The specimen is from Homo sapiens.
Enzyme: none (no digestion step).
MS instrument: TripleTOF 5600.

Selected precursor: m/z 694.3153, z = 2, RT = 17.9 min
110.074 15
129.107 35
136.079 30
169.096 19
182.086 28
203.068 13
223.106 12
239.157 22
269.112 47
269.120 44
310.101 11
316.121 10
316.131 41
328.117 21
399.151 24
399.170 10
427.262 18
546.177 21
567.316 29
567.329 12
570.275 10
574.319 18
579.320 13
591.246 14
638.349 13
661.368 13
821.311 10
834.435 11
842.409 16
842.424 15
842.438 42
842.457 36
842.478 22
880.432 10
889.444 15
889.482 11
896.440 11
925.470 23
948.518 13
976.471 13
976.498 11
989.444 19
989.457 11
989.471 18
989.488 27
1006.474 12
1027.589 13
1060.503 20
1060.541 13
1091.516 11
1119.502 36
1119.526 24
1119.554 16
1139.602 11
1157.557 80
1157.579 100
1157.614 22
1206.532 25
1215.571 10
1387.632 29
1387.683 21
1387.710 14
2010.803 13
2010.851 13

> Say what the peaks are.
| m/z | ion |
|---|---|
| 269.11 | y2 +SY |
| 567.32 | y5 +KGL |
| 638.35 | y6 +A |
| 842.44 | y8 +FG |
| 989.47 | y9 +M(ox) |
| 1060.50 | y10 +A |
| 1157.56 | y11 +P |
| 328.12 | b3 +DDP |
| 399.15 | b4 +A |
| 546.18 | b5 +M(ox) |
| 821.31 | b8 +FGA |
| 1119.50 | b11 +KGL |
| 1206.53 | b12 +S |
| 925.47 | y9-CH4SO |
| 570.28 | y11-H2O^2+ |
| 310.10 | b3-H2O |
| 203.07 | a2 |
| 1091.52 | a11 |
| 316.13 | int PAM(ox) |

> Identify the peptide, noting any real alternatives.
#1 DDPAM(ox)FGAKGLSY [99%]

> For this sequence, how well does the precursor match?
The deviation from the calculated m/z of 694.3136 is +2.5 ppm.

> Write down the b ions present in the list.
b3, b4, b5, b8, b11 and b12.